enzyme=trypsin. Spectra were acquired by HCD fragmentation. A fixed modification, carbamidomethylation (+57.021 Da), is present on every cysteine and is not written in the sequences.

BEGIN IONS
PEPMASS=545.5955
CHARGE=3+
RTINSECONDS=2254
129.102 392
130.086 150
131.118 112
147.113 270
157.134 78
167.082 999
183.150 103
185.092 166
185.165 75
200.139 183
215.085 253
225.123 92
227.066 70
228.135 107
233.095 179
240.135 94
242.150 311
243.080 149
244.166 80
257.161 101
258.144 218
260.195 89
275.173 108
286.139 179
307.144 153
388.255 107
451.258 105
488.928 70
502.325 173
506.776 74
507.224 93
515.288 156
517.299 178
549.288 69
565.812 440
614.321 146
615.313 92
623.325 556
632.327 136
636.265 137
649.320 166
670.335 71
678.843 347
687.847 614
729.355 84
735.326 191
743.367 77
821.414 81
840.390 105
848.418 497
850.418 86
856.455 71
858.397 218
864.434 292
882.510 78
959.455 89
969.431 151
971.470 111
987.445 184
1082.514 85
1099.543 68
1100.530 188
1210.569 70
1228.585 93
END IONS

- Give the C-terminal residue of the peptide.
  Lysine, written K.

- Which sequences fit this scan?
  EMEDTQRLDELQK (prob. 0.99)

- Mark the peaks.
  [(687.847, "y11++"), (623.325, "y10++"), (565.812, "y9++"), (129.102, "y1-H2O"), (678.843, "y11-H2O++"), (147.113, "y1"), (258.144, "y2-NH3"), (233.095, "a2"), (517.299, "y4"), (515.288, "y8++"), (130.086, "y1-NH3"), (243.080, "b2-H2O"), (614.321, "y5-H2O"), (632.327, "y5"), (275.173, "y2"), (388.255, "y3"), (451.258, "y7++"), (257.161, "y2-H2O"), (506.776, "y8-NH3++")]

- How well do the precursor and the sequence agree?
  The calculated m/z is 545.5945, so the error is +1.8 ppm.